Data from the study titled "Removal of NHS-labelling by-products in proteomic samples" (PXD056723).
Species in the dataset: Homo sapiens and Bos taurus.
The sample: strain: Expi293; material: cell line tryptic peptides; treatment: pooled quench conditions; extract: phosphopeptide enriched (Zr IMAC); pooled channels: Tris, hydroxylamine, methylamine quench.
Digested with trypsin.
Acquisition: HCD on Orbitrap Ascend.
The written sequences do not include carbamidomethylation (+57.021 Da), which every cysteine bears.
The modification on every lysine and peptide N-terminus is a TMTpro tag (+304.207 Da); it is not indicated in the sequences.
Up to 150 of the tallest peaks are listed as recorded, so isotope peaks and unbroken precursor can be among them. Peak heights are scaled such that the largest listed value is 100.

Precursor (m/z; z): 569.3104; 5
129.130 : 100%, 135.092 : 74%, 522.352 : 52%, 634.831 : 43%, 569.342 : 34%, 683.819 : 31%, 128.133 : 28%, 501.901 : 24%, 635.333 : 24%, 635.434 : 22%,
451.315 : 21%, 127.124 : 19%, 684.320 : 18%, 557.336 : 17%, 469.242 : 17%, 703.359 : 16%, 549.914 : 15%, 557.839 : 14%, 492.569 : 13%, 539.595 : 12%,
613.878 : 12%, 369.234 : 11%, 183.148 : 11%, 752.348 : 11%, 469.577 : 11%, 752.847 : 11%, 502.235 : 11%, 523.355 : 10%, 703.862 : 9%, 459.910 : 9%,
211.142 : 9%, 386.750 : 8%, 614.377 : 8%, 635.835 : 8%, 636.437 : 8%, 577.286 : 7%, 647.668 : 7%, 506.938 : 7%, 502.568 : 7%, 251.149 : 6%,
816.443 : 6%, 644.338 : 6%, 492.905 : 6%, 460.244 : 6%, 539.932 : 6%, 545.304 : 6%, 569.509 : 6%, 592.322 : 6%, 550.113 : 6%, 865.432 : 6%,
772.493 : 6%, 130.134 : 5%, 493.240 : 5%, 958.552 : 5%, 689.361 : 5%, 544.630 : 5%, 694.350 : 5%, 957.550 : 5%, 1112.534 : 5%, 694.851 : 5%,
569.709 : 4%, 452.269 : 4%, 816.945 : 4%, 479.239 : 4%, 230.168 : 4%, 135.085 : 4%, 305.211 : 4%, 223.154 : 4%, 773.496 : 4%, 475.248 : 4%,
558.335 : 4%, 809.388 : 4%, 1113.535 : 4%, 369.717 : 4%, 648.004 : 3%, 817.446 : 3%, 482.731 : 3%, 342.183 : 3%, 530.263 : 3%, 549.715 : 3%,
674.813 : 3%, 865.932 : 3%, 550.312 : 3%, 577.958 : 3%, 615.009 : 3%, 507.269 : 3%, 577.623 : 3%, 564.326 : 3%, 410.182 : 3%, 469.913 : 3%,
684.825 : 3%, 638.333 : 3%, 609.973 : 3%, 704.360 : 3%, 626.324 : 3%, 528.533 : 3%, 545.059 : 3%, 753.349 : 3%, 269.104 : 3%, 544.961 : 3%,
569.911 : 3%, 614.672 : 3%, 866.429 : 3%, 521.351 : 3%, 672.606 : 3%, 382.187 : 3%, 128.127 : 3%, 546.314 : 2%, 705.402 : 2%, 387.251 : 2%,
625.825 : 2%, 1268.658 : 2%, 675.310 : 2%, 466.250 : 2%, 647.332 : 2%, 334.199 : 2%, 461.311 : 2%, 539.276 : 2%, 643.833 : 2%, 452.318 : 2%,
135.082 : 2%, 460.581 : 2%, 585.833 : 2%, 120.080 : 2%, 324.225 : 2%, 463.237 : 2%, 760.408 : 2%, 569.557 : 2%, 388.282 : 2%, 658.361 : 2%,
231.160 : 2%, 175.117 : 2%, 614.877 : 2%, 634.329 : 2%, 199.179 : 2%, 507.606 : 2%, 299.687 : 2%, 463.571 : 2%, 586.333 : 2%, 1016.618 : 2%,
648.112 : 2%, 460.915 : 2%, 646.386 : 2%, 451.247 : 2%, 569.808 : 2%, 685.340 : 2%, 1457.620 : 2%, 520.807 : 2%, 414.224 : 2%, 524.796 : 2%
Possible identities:
1. RHS[Phospho]AQLSSDHIIPLMHLAK - firm, 99%
Chemical formula: C110[13C]14H207N32[15N]4O35PS; Calculated mass: 2841.5334 Da; Error: -6.2 ppm; Explained intensity: 64%; Backbone bonds with an ion: 14 of 18; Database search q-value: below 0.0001; Protein: Zinc finger protein 106 (ZNF106, Q9H2Y7); Species: Homo sapiens; Order not fixed by the main ion series: S3-Q5, S7-D9
Peak identities: 129.13 [reporter ion] | 522.35 [y2] | 634.83 [b9-H3PO4 2+] | 683.82 [b9 2+] | 128.13 [reporter ion] | 501.90 [b10 3+] | 635.33 [b9-H3PO4 2+ iso1] | 635.43 [y3] | 451.32 [y1] | 127.12 [reporter ion] | 684.32 [b9 2+ iso1] | 557.34 [y7 2+] | 703.36 [b10-H3PO4 2+] | 557.84 [y7 2+ iso1] | 539.60 [b11 3+] | 613.88 [y8 2+] | 183.15 [int(IP-CO)] | 752.35 [b10 2+] | 752.85 [b10 2+ iso1] | 502.24 [b10 3+ iso1] | 523.36 [y2 iso1] | 703.86 [b10-H3PO4 2+ iso1] | 211.14 [int(IP)] | 386.75 [y4 2+] | 614.38 [y8 2+ iso1] | 635.84 [b9-H3PO4 2+ iso2] | 636.44 [y3 iso1] | 577.29 [b12 3+] | 502.57 [b10 3+ iso2] | 251.15 [int(HI)] | 816.44 [b12-H3PO4 2+] | 539.93 [b11 3+ iso1] | 592.32 [int(PLMHL)] | 865.43 [b12 2+] | 772.49 [y4] | 130.13 [reporter ion] | 452.27 [y5 2+] | 816.95 [b12-H3PO4 2+ iso1] | 479.24 [int(PLMH)] | 305.21 [whole tag] | 223.15 [int(HI-CO)] | 773.50 [y4 iso1] | 558.34 [y7 2+ iso2] | 369.72 [b4-H3PO4 2+] | 817.45 [b12-H3PO4 2+ iso2] | 482.73 [b5 2+] | 342.18 [int(PLM)] | 549.72 [prec-H3PO4 5+] | 674.81 [b9-H2O 2+] | 865.93 [b12 2+ iso1] | 577.96 [b12 3+ iso2] | 577.62 [b12 3+ iso1] | 684.83 [b9 2+ iso2] | 704.36 [b10-H3PO4 2+ iso2] | 753.35 [b10 2+ iso2] | 269.10 [int(MH)] | 866.43 [b12 2+ iso2] | 382.19 [int(LMH)] | 128.13 [reporter ion] | 387.25 [y4 2+ iso1] | 1268.66 [b9-H3PO4] | 675.31 [b9-H2O 2+ iso1] | 647.33 [b14 3+] | 334.20 [b3-H3PO4 2+] | 461.31 [b1] | 539.28 [b6 2+] | 452.32 [y1 iso1] | 324.23 [int(IIP)] | 231.16 [b1 2+] | 614.88 [y8 2+ iso2] | 299.69 [b2 2+] | 1016.62 [y6]